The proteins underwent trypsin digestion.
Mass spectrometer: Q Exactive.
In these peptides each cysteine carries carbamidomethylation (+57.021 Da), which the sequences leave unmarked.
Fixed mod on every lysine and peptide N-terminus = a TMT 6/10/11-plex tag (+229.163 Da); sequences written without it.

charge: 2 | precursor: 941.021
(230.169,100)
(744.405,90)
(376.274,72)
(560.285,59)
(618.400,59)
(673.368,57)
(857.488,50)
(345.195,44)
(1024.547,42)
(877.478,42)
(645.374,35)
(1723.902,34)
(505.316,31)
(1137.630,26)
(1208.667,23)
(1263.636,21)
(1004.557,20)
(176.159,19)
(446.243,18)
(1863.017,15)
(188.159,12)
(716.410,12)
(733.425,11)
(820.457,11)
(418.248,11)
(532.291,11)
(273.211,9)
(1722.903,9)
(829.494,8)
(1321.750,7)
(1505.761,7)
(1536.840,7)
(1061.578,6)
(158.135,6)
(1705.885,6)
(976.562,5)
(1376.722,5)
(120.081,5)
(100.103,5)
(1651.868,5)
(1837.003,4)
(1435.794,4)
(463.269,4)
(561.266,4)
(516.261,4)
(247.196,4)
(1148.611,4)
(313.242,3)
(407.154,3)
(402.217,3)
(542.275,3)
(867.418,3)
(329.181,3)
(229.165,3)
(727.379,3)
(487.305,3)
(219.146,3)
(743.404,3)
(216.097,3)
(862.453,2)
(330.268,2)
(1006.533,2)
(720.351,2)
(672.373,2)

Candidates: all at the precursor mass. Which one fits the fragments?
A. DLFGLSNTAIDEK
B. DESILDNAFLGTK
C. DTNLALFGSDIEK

Answer: C

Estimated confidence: very high
Fragment annotation: 120.08: immonium F, 216.10: internal TN, 230.17: cleaved tag, 329.18: internal TNL, 345.20: b(1), 376.27: y(1), 407.15: internal FGSD, 418.25: a(2), 446.24: b(2), 487.31: y(2)-H2O, 505.32: y(2), 532.29: a(3), 542.28: b(3)-H2O, 560.29: b(3), 618.40: y(3), 645.37: a(4), 673.37: b(4), 716.41: a(5), 727.38: b(5)-NH3, 733.43: y(4), 744.41: b(5), 820.46: y(5), 829.49: a(6), 857.49: b(6), 877.48: y(6), 976.56: a(7), 1004.56: b(7), 1006.53: y(7)-H2O, 1024.55: y(7), 1061.58: b(8), 1137.63: y(8), 1148.61: b(9), 1208.67: y(9), 1263.64: b(10), 1321.75: y(10), 1376.72: b(11), 1435.79: y(11), 1505.76: b(12), 1536.84: y(12)